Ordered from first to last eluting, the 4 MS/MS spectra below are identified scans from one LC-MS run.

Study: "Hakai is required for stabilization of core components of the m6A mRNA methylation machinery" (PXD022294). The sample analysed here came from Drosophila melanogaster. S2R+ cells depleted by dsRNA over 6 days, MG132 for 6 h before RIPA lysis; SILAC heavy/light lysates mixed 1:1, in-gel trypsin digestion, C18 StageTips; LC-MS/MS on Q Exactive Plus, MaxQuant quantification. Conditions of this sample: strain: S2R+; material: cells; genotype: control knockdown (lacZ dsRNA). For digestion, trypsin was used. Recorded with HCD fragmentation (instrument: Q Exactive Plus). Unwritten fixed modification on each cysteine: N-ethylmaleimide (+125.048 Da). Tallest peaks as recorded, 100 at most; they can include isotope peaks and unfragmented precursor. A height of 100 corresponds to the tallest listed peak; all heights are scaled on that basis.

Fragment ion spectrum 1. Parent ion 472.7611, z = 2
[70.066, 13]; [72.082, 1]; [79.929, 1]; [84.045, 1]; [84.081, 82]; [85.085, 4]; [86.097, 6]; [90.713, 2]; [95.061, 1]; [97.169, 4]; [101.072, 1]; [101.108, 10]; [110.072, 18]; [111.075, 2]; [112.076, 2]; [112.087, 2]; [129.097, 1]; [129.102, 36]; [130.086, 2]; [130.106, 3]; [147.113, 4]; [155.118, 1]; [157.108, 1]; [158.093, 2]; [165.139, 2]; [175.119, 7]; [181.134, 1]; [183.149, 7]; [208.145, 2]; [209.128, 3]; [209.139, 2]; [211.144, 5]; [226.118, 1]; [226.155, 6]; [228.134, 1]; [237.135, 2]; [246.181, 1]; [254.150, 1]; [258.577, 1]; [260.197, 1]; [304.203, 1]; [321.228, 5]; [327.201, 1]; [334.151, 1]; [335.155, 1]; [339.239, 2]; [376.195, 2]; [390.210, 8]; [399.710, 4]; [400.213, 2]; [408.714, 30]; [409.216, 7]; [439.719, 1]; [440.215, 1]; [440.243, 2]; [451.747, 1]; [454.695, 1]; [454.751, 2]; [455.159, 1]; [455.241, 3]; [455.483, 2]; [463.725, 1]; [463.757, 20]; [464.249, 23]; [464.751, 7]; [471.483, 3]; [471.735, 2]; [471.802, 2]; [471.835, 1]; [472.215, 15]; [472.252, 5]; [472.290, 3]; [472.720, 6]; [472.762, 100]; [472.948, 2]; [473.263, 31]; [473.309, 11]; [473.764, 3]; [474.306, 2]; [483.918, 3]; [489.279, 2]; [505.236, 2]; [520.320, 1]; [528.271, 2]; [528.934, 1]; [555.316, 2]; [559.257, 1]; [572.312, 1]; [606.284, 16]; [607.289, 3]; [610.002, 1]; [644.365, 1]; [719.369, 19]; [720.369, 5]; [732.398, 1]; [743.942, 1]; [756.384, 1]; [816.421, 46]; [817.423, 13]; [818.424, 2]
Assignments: 70.066 P immonium, 84.045 Q-NH3 immonium, 84.081 K-NH3 immonium, 85.085 K-NH3 immonium isotope, 86.097 L/I immonium, 101.072 Q immonium, 101.108 a1, 112.087 R-NH3 immonium, 157.108 y1-H2O, 158.093 y1-NH3, 175.119 y1, 183.149 internal PL-CO, 208.145 b2-H2O, 209.128 b2-NH3, 211.144 internal PL, 226.155 b2, 321.228 b3-H2O, 339.239 b3, 390.210 y3, 399.710 y7-H2O++, 400.213 y7-H2O++ isotope, 408.714 y7++, 409.216 y7++ isotope, 463.757 precursor-H2O++, 464.249 precursor-NH3++, 464.751 precursor-NH3++ isotope, 472.762 precursor++, 473.263 precursor++ isotope, 473.764 precursor++ 2nd isotope, 505.236 y4, 555.316 b5, 606.284 y5, 607.289 y5 isotope, 719.369 y6, 720.369 y6 isotope, 816.421 y7, 817.423 y7 isotope, 818.424 y7 2nd isotope
Top candidate: KPLTDSQR
Certainty: 99%
Lower-ranked matches: n/a
Monoisotopic mass: 943.5087 Da | Bonds covered: 6 of 7 | Stretches of unproven order: S6-Q7

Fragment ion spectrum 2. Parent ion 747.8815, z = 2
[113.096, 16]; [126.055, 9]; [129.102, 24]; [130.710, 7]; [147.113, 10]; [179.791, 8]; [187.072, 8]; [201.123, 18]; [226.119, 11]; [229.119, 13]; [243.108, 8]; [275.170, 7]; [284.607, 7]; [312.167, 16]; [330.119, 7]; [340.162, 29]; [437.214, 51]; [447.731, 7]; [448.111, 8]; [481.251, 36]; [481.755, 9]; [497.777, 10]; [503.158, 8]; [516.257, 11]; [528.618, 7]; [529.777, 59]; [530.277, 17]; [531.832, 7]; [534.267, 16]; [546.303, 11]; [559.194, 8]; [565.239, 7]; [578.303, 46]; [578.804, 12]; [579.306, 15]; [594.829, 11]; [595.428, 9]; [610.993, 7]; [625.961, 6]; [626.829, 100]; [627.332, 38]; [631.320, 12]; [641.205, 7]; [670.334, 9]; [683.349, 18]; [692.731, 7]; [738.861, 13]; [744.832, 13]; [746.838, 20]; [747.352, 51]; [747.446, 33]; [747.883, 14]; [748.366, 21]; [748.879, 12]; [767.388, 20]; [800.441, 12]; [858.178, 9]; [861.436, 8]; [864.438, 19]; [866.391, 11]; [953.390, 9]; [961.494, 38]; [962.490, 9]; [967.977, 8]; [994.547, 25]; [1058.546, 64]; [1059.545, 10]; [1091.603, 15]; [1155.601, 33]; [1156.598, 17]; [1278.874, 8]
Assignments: 243.108 b4, 312.167 y3-NH3, 340.162 b5, 437.214 b6, 481.251 y9++, 481.755 y9++ isotope, 497.777 y10-CH4SO++, 516.257 b7-H2O, 529.777 y10++, 530.277 y10++ isotope, 534.267 b7, 546.303 y11-CH4SO++, 578.303 y11++, 578.804 y11++ isotope, 579.306 y11++ 2nd isotope, 594.829 y12-CH4SO++, 626.829 y12++, 627.332 y12++ isotope, 631.320 b8, 670.334 y6, 747.883 precursor++, 767.388 y7, 800.441 y8-CH4SO, 864.438 y8, 961.494 y9, 962.490 y9 isotope, 994.547 y10-CH4SO, 1058.546 y10, 1059.545 y10 isotope, 1091.603 y11-CH4SO, 1155.601 y11, 1156.598 y11 isotope
Top candidate: AGGGPPPPPPPPM[+15.9949]PGR
Certainty: 90%
Lower-ranked matches: n/a
Monoisotopic mass: 1493.7449 Da | Bonds covered: 7 of 15 | Stretches of unproven order: A1-G4, P11-R16

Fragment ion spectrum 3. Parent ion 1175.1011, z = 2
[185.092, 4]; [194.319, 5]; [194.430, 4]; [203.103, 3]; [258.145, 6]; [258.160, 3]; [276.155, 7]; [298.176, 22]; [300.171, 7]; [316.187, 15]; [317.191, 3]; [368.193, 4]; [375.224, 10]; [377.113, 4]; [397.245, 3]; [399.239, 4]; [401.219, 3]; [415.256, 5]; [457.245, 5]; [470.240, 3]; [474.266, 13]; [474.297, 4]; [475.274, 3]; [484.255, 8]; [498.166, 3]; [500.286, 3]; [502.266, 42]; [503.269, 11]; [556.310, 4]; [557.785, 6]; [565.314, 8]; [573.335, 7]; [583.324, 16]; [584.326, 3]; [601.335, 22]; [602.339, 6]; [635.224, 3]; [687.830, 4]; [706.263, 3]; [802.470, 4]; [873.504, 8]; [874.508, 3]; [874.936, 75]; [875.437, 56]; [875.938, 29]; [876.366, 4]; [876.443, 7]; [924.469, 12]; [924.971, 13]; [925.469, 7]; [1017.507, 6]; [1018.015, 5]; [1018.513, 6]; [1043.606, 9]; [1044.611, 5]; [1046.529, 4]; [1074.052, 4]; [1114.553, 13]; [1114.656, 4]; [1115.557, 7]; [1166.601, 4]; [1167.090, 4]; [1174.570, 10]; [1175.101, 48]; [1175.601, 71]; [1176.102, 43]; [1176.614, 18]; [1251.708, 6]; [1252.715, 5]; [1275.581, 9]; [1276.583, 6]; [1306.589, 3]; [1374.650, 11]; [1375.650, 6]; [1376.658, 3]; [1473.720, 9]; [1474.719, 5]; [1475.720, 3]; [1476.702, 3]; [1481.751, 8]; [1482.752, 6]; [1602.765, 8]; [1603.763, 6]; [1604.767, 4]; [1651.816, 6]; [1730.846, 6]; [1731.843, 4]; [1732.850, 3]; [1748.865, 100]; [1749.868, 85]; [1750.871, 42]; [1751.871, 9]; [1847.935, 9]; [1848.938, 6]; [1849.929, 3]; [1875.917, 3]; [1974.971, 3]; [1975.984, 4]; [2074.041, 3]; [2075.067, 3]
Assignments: 185.092 b2-H2O, 203.103 b2, 258.145 y2-H2O, 276.155 y2, 298.176 b3-H2O, 300.171 internal LW, 316.187 b3, 317.191 b3 isotope, 375.224 y3, 399.239 internal LWV, 401.219 internal TLW, 474.297 y4, 484.255 b4-H2O, 498.166 internal PGCD, 500.286 internal TLWV, 502.266 b4, 503.269 b4 isotope, 583.324 b5-H2O, 584.326 b5-H2O isotope, 601.335 b5, 602.339 b5 isotope, 635.224 internal PGCDH, 706.263 internal PGCDHA, 802.470 y7, 873.504 y8, 874.508 y8 isotope, 874.936 y16++, 875.437 y16++ isotope, 875.938 y16++ 2nd isotope, 876.443 y16++ 3rd isotope, 924.469 y17++, 924.971 y17++ isotope, 925.469 y17++ 2nd isotope, 1017.507 y18++, 1018.015 y18++ isotope, 1018.513 y18++ 2nd isotope, 1043.606 y10, 1044.611 y10 isotope, 1074.052 y19++, 1114.656 y11, 1175.101 precursor++, 1175.601 precursor++ isotope, 1176.102 precursor++ 2nd isotope, 1176.614 precursor++ 3rd isotope, 1251.708 y12, 1252.715 y12 isotope, 1306.589 b11, 1476.702 b13, 1651.816 y15, 1730.846 y16-H2O, 1731.843 y16-H2O isotope, 1732.850 y16-H2O 2nd isotope, 1748.865 y16, 1749.868 y16 isotope, 1750.871 y16 2nd isotope, 1751.871 y16 3rd isotope, 1847.935 y17, 1848.938 y17 isotope, 1849.929 y17 2nd isotope, 1875.917 b17, 1974.971 b18, 1975.984 b18 isotope, 2074.041 b19
Top candidate: TTLWVPGCDHAGIATQVVVEK
Certainty: 99%
Lower-ranked matches: n/a
Monoisotopic mass: 2348.1835 Da | Bonds covered: 13 of 20 | Stretches of unproven order: G7-D9, G12-I13, T15-V17, E20-K21

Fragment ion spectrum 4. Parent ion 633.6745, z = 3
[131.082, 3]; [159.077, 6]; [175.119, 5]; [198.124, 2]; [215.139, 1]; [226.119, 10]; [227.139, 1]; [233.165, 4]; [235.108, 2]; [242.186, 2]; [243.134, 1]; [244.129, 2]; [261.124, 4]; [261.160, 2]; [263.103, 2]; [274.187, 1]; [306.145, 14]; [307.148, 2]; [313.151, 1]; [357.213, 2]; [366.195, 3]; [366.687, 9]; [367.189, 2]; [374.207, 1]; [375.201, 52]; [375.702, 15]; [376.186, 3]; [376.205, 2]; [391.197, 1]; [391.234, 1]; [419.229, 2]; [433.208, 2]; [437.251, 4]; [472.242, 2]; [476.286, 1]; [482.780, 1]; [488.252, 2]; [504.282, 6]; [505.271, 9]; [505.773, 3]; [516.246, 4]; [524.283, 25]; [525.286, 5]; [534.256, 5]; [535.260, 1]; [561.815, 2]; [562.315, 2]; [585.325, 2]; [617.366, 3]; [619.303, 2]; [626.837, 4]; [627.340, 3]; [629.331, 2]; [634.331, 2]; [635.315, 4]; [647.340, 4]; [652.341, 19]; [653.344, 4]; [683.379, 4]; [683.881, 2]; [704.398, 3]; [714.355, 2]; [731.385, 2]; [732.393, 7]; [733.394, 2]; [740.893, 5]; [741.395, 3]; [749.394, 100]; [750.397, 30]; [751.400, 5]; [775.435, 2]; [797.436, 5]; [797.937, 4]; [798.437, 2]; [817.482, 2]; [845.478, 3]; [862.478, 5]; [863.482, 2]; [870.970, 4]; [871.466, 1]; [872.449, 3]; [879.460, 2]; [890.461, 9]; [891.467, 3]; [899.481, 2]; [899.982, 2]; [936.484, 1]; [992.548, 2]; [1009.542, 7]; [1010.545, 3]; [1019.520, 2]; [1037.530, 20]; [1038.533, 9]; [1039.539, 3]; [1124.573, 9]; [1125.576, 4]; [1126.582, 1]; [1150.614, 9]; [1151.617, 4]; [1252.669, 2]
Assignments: 131.082 a2, 159.077 b2, 175.119 y1, 198.124 internal PQ-CO, 226.119 internal PQ, 233.165 internal FL-CO, 235.108 internal DF-CO, 242.186 internal LK, 244.129 internal KD, 261.160 internal FL, 263.103 internal DF, 274.187 y2, 306.145 b3, 307.148 b3 isotope, 313.151 internal PQS, 357.213 internal DLK, 366.195 y6-H2O++, 366.687 y6-NH3++, 367.189 y6-NH3++ isotope, 375.201 y6++, 375.702 y6++ isotope, 376.186 internal FLD, 376.205 y6++ 2nd isotope, 391.197 internal KDF, 391.234 a4, 419.229 b4, 433.208 internal GFLD, 437.251 y3, 472.242 internal DLKD, 504.282 internal LKDF, 516.246 b5-H2O, 524.283 y4, 525.286 y4 isotope, 534.256 b5, 535.260 b5 isotope, 626.837 y10++, 627.340 y10++ isotope, 629.331 b6-H2O, 635.315 y5-NH3, 647.340 b6, 652.341 y5, 653.344 y5 isotope, 683.379 y11++, 683.881 y11++ isotope, 731.385 y6-H2O, 740.893 y12++, 741.395 y12++ isotope, 749.394 y6, 750.397 y6 isotope, 751.400 y6 2nd isotope, 775.435 b7, 797.436 y13++, 797.937 y13++ isotope, 798.437 y13++ 2nd isotope, 862.478 y7, 863.482 y7 isotope, 870.970 y14++, 871.466 y14++ isotope, 872.449 b8-H2O, 890.461 b8, 891.467 b8 isotope, 899.481 y15++, 899.982 y15++ isotope, 1009.542 y8, 1010.545 y8 isotope, 1019.520 b9-H2O, 1037.530 b9, 1038.533 b9 isotope, 1039.539 b9 2nd isotope, 1124.573 y9, 1125.576 y9 isotope, 1126.582 y9 2nd isotope, 1150.614 b10, 1151.617 b10 isotope, 1252.669 y10
Top candidate: TGFLDLKDFLPQSYVR
Certainty: 99%
Lower-ranked matches: n/a
Monoisotopic mass: 1897.9938 Da | Bonds covered: 15 of 15 | Stretches of unproven order: none